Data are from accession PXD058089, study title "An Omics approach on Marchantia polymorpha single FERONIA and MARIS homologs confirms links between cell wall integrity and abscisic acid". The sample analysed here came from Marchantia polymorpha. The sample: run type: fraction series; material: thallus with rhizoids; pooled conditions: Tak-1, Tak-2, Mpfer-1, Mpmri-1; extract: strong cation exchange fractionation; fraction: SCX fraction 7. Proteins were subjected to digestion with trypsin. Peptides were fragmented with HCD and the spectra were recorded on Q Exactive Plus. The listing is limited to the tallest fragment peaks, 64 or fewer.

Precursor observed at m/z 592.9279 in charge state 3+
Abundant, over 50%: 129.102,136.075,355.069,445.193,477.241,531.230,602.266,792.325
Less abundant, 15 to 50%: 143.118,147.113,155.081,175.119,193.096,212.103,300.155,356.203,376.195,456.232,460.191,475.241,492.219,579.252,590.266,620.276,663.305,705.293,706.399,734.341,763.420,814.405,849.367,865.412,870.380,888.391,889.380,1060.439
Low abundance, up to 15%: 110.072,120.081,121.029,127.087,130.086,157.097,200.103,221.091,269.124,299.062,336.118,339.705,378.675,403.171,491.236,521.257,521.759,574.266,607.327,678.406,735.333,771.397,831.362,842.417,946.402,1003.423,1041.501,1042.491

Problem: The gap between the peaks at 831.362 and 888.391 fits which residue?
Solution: A gap of 57.029 fits glycine (G), residue mass 57.021.

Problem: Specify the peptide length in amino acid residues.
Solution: Its length is 18 residues.

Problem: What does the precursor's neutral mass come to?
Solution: 1775.762 Da, calculated as (m/z − 1.00728) × 3.

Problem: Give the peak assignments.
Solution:
175.119: y1
475.241: y3
590.266: y4
705.293: y5
792.325: y6
889.380: y7
445.193: y7 2+
946.402: y8
1003.423: y9
1060.439: y10
579.252: y11 2+
620.276: b7
831.362: b10
888.391: b11
403.171: b4-H2O
460.191: b5-H2O
531.230: b6-H2O
602.266: b7-H2O
378.675: b9-H2O 2+
870.380: b11-H2O
127.087: internal PG-CO
155.081: internal PG
212.103: internal PGG
269.124: internal PGGG
491.236: internal PGHGAA
110.072: H immonium

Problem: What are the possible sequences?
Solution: EPGHGAAPGGGPSDDNWR [high]
Probable co-eluting peptide: AQRPPGVGYDAADTGSGR (3+), giving b2 200.103, b3 356.203, y4 376.195, y5 477.241, b6 607.327, y7 663.305, b7 706.399, y8 734.341, b8 763.420, y9 849.367